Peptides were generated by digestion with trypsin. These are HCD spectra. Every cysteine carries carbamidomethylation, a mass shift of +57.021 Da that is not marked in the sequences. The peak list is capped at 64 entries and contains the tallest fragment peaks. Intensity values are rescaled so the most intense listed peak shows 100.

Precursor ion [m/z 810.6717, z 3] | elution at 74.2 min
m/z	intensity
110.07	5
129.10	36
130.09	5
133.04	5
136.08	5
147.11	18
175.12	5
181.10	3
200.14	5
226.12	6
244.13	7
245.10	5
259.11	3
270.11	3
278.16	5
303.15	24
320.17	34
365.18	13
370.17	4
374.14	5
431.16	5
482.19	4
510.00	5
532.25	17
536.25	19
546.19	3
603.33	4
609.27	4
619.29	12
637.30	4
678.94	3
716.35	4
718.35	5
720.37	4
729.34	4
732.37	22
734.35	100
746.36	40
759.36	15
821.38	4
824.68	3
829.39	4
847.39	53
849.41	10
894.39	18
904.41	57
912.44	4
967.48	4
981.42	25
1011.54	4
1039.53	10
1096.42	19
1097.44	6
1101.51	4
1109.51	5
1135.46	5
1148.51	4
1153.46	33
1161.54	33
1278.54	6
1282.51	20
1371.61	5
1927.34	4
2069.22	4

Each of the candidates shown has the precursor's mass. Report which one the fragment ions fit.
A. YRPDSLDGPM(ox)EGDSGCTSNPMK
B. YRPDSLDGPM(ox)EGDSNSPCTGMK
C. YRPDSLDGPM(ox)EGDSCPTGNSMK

Candidate C: YRPDSLDGPM(ox)EGDSCPTGNSMK.

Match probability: 0.99
Peaks accounted for:
  129.10 y1-H2O
  130.09 y1-NH3
  133.04 imm. C(cam)
  136.08 imm. Y
  147.11 y1
  245.10 PM(ox) internal
  259.11 GNS internal
  270.11 DGP internal
  278.16 y2
  303.15 b2-NH3
  320.17 b2
  365.18 y3
  370.17 PTGN internal
  374.14 PM(ox)E internal
  431.16 GPM(ox)E internal
  532.25 b4
  536.25 y5
  546.19 PM(ox)EGD internal
  619.29 b5
  637.30 y6
  716.35 y7-H2O
  732.37 b6
  734.35 y7
  829.39 b7-H2O
  847.39 b7
  894.39 y8
  904.41 b8
  981.42 y9
  1135.46 y11-H2O
  1148.51 b10
  1153.46 y11
  1282.51 y12